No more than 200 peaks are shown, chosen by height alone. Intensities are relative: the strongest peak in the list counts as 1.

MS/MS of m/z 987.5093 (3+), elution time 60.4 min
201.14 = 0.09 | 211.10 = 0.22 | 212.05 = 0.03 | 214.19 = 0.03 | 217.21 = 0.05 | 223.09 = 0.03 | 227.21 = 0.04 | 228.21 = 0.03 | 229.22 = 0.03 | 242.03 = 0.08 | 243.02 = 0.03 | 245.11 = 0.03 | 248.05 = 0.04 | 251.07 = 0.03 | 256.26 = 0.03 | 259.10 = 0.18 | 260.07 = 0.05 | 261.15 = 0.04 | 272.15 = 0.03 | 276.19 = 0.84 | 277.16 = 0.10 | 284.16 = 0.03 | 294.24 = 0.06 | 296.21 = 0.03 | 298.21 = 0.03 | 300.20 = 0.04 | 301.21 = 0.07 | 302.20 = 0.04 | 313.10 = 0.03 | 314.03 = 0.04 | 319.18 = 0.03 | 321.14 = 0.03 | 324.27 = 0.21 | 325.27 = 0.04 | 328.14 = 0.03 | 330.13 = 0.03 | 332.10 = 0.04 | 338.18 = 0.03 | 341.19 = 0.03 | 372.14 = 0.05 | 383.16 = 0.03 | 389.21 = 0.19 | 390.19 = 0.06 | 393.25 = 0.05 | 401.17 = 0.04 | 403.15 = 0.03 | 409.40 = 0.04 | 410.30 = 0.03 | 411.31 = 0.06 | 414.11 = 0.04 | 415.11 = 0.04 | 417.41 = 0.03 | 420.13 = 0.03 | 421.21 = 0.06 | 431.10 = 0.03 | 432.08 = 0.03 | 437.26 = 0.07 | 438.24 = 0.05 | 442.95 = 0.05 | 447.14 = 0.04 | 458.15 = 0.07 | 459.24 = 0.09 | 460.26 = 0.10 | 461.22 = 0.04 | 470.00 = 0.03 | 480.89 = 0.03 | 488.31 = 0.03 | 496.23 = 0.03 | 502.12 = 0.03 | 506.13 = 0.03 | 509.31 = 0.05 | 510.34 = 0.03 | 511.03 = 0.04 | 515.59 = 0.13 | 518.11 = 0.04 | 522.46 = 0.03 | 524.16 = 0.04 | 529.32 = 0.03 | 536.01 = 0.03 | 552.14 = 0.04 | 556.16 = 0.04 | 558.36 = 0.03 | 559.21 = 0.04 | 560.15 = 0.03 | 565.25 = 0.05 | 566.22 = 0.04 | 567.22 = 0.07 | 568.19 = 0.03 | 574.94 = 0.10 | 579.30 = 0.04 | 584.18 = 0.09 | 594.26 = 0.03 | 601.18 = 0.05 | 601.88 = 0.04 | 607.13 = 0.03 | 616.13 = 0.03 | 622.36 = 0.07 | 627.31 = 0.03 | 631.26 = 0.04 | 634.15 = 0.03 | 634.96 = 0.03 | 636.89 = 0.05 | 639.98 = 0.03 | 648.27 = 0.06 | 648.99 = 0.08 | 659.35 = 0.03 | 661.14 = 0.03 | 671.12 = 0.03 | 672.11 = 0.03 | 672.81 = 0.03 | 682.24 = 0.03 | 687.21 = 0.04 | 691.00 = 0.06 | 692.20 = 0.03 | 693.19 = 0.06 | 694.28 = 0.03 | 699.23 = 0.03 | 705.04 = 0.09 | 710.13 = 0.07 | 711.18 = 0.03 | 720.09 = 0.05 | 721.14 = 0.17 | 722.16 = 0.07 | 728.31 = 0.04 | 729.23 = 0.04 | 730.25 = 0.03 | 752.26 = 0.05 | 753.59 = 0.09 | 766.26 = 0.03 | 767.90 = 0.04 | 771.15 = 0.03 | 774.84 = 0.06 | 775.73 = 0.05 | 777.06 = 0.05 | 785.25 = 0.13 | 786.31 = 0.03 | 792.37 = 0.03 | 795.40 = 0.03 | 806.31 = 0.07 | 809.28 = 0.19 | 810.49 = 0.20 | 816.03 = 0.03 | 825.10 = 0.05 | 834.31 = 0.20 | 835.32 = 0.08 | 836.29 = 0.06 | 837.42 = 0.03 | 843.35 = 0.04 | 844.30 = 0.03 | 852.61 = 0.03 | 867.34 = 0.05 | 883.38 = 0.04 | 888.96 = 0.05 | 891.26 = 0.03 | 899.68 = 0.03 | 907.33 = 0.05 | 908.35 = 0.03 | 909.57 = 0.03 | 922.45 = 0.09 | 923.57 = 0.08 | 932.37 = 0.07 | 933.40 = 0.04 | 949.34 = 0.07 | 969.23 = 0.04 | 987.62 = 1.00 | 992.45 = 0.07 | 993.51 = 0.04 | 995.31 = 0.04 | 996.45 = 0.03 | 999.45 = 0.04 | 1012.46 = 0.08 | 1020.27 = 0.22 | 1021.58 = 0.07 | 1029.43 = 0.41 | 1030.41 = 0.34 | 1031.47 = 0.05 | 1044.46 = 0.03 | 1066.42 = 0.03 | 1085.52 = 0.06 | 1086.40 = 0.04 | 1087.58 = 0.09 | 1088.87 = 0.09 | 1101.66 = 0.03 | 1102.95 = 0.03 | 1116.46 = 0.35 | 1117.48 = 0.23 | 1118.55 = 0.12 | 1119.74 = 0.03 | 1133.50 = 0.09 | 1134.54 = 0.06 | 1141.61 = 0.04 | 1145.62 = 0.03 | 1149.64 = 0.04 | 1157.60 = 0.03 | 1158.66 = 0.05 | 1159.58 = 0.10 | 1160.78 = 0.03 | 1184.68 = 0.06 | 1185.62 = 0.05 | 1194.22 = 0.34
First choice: FQLADPDAHYHIPLLLSPFGYQVYR - 0.99
Modified residues: none; Molecular formula: C142H202N34O36; Calculated mass: 2959.5021 Da; Share of listed intensity explained: 26%; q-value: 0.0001; Neutral mass: 2959.506 Da
What each peak is: 338.18: y2, 437.26: y3, 565.25: y4, 785.25: y6, 932.37: y7, 1029.43: y8, 1116.46: y9, 1087.58: y18++, 276.19: b2, 389.21: b3, 460.26: b4, 705.04: b12++, 753.59: b13++, 1088.87: b19++, 1012.46: y8-NH3, 259.10: b2-NH3, 390.19: b3 isotope, 461.22: b4 isotope, 786.31: y6 isotope, 933.40: y7 isotope, 1030.41: y8 isotope, 1117.48: y9 isotope

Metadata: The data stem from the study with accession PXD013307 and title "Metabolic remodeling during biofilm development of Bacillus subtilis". Biological source: Bacillus subtilis subsp. subtilis NCIB 3610 = ATCC 6051 = DSM 10. Sample details: strain: NCIB 3610; material: pellicle biofilm cells; time: 32 h. Digestion enzyme: trypsin. Fragmented by HCD. The fragment scans are low resolution (about ±0.5 m/z).